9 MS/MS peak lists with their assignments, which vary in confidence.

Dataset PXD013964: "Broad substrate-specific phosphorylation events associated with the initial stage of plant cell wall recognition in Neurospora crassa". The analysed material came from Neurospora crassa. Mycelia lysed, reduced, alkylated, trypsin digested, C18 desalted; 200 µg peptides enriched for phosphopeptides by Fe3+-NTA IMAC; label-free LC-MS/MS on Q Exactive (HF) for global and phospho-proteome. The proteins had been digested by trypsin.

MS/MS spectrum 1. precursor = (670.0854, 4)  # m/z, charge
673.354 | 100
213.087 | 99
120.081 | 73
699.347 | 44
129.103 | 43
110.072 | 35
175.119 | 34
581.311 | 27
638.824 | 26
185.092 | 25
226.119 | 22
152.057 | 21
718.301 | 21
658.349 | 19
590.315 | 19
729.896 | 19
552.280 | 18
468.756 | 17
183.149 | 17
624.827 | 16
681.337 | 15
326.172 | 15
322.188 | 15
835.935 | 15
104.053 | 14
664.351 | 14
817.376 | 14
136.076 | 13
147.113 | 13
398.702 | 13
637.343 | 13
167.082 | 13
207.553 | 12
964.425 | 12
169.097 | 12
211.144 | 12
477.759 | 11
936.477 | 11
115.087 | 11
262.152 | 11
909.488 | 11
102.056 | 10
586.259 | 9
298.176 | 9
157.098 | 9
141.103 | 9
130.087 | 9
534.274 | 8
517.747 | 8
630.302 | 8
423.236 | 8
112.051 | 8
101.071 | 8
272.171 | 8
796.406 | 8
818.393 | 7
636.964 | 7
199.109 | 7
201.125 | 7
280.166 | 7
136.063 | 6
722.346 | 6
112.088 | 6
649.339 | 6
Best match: IAHTEFPIPDIPSPQPPARPSS(+79.97)SR
Confidence in the match: possible
Not ruled out: IAHTEFPIPDIPSPQPPARPS(+79.97)SSR (possible); IAHTEFPIPDIPSPQPPARPSSS(+79.97)R (unlikely)
Source protein: Protein phosphatase 4 core regulatory subunit R2 (NCU00900, Q7SCV4)
Species: Neurospora crassa
Explained peaks for the first candidate: 101.071 [imm(Q)], 102.056 [imm(E)], 110.072 [imm(H)], 112.088 [imm(R-NH3)], 120.081 [imm(F)], 141.103 [int PA-CO], 157.098 [int PS-CO], 167.082 [int PS-H2O], 169.097 [int PA], 175.119 [y_1+], 183.149 [int PI-CO], 185.092 [int PS], 211.144 [int PI], 213.087 [int PD], 226.119 [int PQ], 262.152 [y_2+], 280.166 [int IPS-H2O], 298.176 [int IPS], 322.188 [b_3+], 326.172 [int IPD], 398.702 [b_7++], 423.236 [b_4+], 468.756 [y_9-H3PO4++], 517.747 [y_9++], 534.274 [b_5-H2O+], 552.280 [b_5+], 581.311 [y_11-H3PO4++], 624.827 [y_12-H3PO4++], 630.302 [y_11++], 673.354 [y_13-H3PO4++], 681.337 [b_6-H2O+], 699.347 [b_6+], 722.346 [y_13++], 729.896 [y_14-H3PO4++], 796.406 [b_7+], 835.935 [y_16-H3PO4++], 909.488 [b_8+]

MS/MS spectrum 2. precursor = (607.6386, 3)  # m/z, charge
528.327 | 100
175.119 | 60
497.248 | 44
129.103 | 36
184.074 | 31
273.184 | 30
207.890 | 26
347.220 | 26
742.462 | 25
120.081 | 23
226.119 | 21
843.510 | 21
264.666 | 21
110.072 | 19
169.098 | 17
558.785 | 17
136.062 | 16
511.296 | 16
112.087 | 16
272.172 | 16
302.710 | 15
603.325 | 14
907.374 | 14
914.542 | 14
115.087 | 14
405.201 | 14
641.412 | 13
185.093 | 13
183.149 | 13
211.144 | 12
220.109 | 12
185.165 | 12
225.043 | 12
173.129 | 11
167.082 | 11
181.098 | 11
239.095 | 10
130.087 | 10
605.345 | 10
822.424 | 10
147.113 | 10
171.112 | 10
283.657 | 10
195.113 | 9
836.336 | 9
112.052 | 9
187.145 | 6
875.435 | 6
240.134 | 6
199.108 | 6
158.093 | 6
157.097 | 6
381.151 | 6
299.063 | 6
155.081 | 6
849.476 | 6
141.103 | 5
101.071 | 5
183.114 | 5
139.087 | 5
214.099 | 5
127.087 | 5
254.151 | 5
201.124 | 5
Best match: REQT(+79.97)PSGAATTIPQKR
Confidence in the match: probable
Not ruled out: -
Mass error: -0.1 ppm
Cleavages seen: 7 of 15
Source protein: Ash2-trithorax family protein (NCU06993, Q7SAF7)
Species: Neurospora crassa
Explained peaks: 101.071 [imm(Q)], 112.087 [imm(R-NH3)], 158.093 [y_1-NH3+], 175.119 [y_1+], 264.666 [y_4++], 381.151 [b_6-H2O++], 405.201 [b_8-H3PO4++], 497.248 [b_4-H3PO4+], 511.296 [y_4-NH3+], 528.327 [y_4+], 605.345 [y_12-NH3++], 641.412 [y_5+], 742.462 [y_6+], 836.336 [b_7+], 843.510 [y_7+], 907.374 [b_8+], 914.542 [y_8+]

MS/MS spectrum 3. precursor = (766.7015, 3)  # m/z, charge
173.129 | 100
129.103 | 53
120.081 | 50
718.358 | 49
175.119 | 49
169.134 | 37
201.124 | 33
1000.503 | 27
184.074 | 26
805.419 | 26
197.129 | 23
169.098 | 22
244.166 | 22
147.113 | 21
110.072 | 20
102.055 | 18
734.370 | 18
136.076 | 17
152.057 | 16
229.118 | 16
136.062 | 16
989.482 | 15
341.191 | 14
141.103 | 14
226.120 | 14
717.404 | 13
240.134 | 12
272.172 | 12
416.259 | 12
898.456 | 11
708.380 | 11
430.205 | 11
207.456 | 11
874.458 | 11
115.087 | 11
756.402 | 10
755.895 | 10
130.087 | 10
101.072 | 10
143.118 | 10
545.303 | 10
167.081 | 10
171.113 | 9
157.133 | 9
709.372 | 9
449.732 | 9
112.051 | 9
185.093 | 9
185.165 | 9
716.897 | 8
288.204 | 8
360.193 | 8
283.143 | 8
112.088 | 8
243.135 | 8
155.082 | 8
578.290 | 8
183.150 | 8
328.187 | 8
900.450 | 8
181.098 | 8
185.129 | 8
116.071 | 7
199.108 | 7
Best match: SIPSRPQFANLDS(+79.97)PYEQLR
Confidence in the match: probable
Not ruled out: SIPS(+79.97)RPQFANLDSPYEQLR (unlikely)
Mass error: -0.6 ppm
Cleavages seen: 7 of 18
Source protein: DASH complex subunit ASK1 (NCU05280, Q7S8K5)
Species: Neurospora crassa
Explained peaks for the first candidate: 101.072 [imm(Q)], 102.055 [imm(E)], 112.088 [imm(R-NH3)], 120.081 [imm(F)], 136.076 [imm(Y)], 173.129 [a_2+], 175.119 [y_1+], 201.124 [b_2+], 288.204 [y_2+], 341.191 [int PSR], 416.259 [y_3+], 545.303 [y_4+], 708.380 [y_5+], 805.419 [y_6+], 874.458 [y_7-H3PO4+], 989.482 [y_8-H3PO4+], 1000.503 [y_17-H3PO4++]

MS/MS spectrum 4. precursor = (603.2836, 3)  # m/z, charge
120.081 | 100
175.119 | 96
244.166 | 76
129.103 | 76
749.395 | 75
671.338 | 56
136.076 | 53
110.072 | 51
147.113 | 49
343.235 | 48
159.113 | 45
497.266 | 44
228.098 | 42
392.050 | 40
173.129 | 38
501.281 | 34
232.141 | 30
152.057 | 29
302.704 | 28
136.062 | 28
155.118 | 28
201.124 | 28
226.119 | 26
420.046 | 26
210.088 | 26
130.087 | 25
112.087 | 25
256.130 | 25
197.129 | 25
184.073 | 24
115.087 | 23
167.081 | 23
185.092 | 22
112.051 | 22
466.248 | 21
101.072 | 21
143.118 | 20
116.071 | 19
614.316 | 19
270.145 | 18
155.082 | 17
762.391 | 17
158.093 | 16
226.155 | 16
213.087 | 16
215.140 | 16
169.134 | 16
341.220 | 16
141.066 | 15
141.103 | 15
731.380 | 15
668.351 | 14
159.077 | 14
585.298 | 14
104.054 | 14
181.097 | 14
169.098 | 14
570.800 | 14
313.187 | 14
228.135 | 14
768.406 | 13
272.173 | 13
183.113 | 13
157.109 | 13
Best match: SVS(+79.97)INSFPQPPRGEGR
Confidence in the match: possible
Not ruled out: S(+79.97)VSINSFPQPPRGEGR (unlikely)
Source protein: Kinesin-like protein KIP2 (NCU02626, Q7SDI4)
Species: Neurospora crassa
Explained peaks for the first candidate: 101.072 [imm(Q)], 112.087 [imm(R-NH3)], 120.081 [imm(F)], 157.109 [y_1-H2O+], 158.093 [y_1-NH3+], 159.113 [a_2+], 169.098 [b_2-H2O+], 175.119 [y_1+], 181.097 [y_3++], 232.141 [y_2+], 256.130 [b_3-H3PO4+], 497.266 [y_9++], 570.800 [y_10++], 614.316 [y_11++], 671.338 [y_12++], 762.391 [y_14-H3PO4++], 768.406 [y_7+]

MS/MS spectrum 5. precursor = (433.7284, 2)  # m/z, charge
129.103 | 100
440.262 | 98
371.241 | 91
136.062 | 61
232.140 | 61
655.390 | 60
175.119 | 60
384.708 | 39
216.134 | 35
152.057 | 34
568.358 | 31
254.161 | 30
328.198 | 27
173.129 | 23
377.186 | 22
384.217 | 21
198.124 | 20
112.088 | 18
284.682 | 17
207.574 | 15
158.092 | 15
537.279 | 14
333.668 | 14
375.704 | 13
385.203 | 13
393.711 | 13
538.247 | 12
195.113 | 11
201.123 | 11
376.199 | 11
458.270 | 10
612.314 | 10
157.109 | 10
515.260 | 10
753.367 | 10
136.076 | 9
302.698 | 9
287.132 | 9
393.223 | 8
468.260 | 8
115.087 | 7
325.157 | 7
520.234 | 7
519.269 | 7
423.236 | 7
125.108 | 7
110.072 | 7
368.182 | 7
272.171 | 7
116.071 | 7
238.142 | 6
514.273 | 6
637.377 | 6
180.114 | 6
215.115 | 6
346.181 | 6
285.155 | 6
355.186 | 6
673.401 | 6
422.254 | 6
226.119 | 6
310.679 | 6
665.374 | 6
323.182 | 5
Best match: LSKS(+79.97)PVR
Confidence in the match: confident
Not ruled out: -
Mass error: -0.0 ppm
Cleavages seen: 4 of 6
Source protein: RNA polymerase II holoenzyme cyclin-like subunit (NCU11252, A7UW89)
Species: Neurospora crassa
Explained peaks: 112.088 [imm(R-NH3)], 157.109 [y_1-H2O+], 158.092 [y_1-NH3+], 173.129 [a_2+], 175.119 [y_1+], 198.124 [int SK-H2O], 201.123 [b_2+], 216.134 [int SK], 284.682 [y_5-H3PO4++], 325.157 [y_5-NH3++], 328.198 [y_6-H3PO4++], 333.668 [y_5++], 368.182 [y_6-H2O++], 371.241 [y_3+], 377.186 [y_6++], 440.262 [y_4-H3PO4+], 520.234 [y_4-H2O+], 568.358 [y_5-H3PO4+], 655.390 [y_6-H3PO4+], 753.367 [y_6+]

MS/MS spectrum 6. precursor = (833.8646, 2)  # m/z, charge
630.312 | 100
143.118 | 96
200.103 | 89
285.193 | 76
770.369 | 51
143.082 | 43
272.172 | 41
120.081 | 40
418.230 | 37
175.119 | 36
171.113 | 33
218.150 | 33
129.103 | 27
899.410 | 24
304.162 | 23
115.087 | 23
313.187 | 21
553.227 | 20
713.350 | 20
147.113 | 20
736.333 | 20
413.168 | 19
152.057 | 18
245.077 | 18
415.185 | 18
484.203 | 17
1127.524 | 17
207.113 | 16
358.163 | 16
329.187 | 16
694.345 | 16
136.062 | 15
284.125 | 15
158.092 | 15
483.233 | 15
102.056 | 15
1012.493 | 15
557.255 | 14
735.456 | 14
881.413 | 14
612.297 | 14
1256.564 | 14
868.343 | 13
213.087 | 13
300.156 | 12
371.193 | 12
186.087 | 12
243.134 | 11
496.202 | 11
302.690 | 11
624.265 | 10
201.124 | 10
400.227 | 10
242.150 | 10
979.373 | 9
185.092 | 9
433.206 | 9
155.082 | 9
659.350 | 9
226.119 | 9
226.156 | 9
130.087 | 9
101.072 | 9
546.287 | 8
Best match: AAGIEDIEGT(+79.97)PDAEAK
Confidence in the match: confident
Not ruled out: -
Mass error: +0.7 ppm
Cleavages seen: 9 of 15
Source protein: Histone-lysine N-methyltransferase, H3 lysine-4 specific (set-1, Q8X0S9)
Species: Neurospora crassa
Explained peaks: 102.056 [imm(E)], 115.087 [a_2+], 129.103 [y_1-H2O+], 130.087 [y_1-NH3+], 143.082 [b_2+], 143.118 [int GI-CO], 147.113 [y_1+], 171.113 [int GI], 185.092 [int PD-CO], 200.103 [b_3+], 201.124 [y_2-NH3+], 213.087 [int PD], 218.150 [y_2+], 242.150 [int AGI], 243.134 [int IE], 245.077 [int ED], 284.125 [int PDA], 285.193 [a_4+], 300.156 [int GIE], 313.187 [b_4+], 358.163 [int IED], 371.193 [int AGIE], 413.168 [int PDAE], 415.185 [int GIED], 418.230 [y_4+], 484.203 [int PDAEA], 557.255 [b_6+], 612.297 [y_6-H2O+], 630.312 [y_6+], 713.350 [y_7-H3PO4+], 770.369 [y_8-H3PO4+], 868.343 [y_8+], 899.410 [y_9-H3PO4+], 979.373 [y_9-H2O+], 1012.493 [y_10-H3PO4+], 1127.524 [y_11-H3PO4+], 1256.564 [y_12-H3PO4+]

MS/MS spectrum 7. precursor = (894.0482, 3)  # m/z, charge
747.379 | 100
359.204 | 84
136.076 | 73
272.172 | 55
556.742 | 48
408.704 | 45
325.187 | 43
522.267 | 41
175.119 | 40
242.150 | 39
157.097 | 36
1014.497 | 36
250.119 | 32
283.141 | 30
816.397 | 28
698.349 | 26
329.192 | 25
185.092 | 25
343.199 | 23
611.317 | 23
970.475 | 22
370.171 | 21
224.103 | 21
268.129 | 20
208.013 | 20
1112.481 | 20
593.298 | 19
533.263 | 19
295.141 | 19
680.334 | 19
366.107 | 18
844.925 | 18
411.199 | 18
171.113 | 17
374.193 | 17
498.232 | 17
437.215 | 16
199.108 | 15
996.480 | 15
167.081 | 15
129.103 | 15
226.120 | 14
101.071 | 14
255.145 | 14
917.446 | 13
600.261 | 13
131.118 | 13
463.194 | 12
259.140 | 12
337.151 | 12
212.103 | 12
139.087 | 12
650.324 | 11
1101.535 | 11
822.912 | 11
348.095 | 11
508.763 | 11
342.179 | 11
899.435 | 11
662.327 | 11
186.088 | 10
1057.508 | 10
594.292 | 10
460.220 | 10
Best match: SPGQQLSPTS(+79.97)PTGYSPTS(+79.97)PQYSPR
Confidence in the match: possible
Not ruled out: SPGQQLSPTSPT(+79.97)GYSPTS(+79.97)PQYSPR (unlikely); SPGQQLSPT(+79.97)SPTGYSPTS(+79.97)PQYSPR (unlikely); SPGQQLSPTSPTGY(+79.97)SPTS(+79.97)PQYSPR (unlikely)
Source protein: DNA-directed RNA polymerase subunit (NCU02103, Q7SDN0)
Species: Neurospora crassa
Explained peaks for the first candidate: 101.071 [imm(Q)], 136.076 [imm(Y)], 157.097 [a_2+], 167.081 [b_2-H2O+], 171.113 [int PT-CO], 175.119 [y_1+], 185.092 [b_2+], 186.088 [int GQ], 199.108 [int PT], 224.103 [b_3-H2O+], 226.120 [int PQ], 242.150 [int QL], 255.145 [y_2-NH3+], 272.172 [y_2+], 283.141 [int PGQ], 342.179 [y_3-NH3+], 348.095 [int PTS(+79.97)-H2O], 359.204 [y_3+], 366.107 [int PTS(+79.97)], 370.171 [b_4+], 374.193 [y_6++], 408.704 [y_7-H3PO4++], 411.199 [int PGQQ], 498.232 [b_5+], 522.267 [y_4+], 556.742 [y_9++], 594.292 [b_6-NH3+], 600.261 [y_10++], 611.317 [b_6+], 650.324 [y_5+], 680.334 [b_7-H2O+], 698.349 [b_7+], 747.379 [y_6+], 816.397 [y_7-H3PO4+], 917.446 [y_8-H3PO4+], 1014.497 [y_9-H3PO4+], 1101.535 [y_10-H3PO4+], 1112.481 [y_9+]

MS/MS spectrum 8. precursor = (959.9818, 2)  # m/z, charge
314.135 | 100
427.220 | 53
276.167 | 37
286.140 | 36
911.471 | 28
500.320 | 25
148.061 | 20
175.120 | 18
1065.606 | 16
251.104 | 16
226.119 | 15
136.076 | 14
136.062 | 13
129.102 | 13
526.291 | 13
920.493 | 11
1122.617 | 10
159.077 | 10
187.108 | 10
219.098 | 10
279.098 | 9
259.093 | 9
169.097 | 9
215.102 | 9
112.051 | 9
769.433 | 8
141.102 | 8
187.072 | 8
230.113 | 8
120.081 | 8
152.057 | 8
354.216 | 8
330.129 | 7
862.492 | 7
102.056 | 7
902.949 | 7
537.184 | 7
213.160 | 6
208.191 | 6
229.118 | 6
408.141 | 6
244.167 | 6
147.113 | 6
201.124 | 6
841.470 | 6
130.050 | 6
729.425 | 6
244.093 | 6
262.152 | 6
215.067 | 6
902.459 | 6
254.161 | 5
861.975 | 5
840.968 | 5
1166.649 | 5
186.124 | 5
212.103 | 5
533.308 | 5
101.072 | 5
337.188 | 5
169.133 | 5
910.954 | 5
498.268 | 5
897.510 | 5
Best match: (+42.01)-GDVLVETPAS(+79.97)VTQPQKK
Confidence in the match: probable
Not ruled out: (+42.01)-GDVLVETPASVT(+79.97)QPQKK (unlikely)
Mass error: +2.2 ppm
Cleavages seen: 7 of 16
Source protein: 26S proteasome regulatory subunit 6B homolog (rpt-3, Q7RVB2)
Species: Neurospora crassa
Explained peaks for the first candidate: 101.072 [imm(Q)], 102.056 [imm(E)], 129.102 [y_1-H2O+], 147.113 [y_1+], 187.072 [a_2+], 215.067 [b_2+], 286.140 [a_3+], 314.135 [b_3+], 354.216 [int PQK], 427.220 [b_4+], 500.320 [y_4+], 526.291 [b_5+], 533.308 [y_10-H3PO4++], 729.425 [y_6+], 897.510 [y_8-H3PO4+], 1065.606 [y_10-H3PO4+], 1166.649 [y_11-H3PO4+]

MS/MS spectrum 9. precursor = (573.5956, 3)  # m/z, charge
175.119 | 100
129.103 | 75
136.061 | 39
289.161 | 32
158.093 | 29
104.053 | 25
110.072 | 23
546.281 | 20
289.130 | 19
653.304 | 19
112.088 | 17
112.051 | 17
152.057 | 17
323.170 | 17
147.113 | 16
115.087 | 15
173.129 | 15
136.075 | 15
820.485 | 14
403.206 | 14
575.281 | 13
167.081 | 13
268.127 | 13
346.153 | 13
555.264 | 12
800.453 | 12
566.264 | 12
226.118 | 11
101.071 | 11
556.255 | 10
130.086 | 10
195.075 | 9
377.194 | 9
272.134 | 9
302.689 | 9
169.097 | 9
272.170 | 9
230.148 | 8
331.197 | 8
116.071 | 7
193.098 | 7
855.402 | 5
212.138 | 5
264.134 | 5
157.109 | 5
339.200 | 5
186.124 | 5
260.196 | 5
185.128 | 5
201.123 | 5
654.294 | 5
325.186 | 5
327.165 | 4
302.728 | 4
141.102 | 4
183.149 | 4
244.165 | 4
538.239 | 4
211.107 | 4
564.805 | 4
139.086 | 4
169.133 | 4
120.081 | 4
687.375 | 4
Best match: GYRPPSS(+79.97)QISYGGNR
Confidence in the match: possible
Not ruled out: GYRPPS(+79.97)SQISYGGNR (possible)
Source protein: 1,3-beta-glucan synthase (do, Q7S0A7)
Species: Neurospora crassa
Explained peaks for the first candidate: 101.071 [imm(Q)], 112.088 [imm(R-NH3)], 136.075 [imm(Y)], 157.109 [y_1-H2O+], 158.093 [y_1-NH3+], 175.119 [y_1+], 193.098 [a_2+], 272.134 [y_2-NH3+], 289.161 [y_2+], 377.194 [b_3+], 403.206 [y_4+], 566.264 [y_5+], 653.304 [y_6+], 855.402 [b_8-H3PO4+]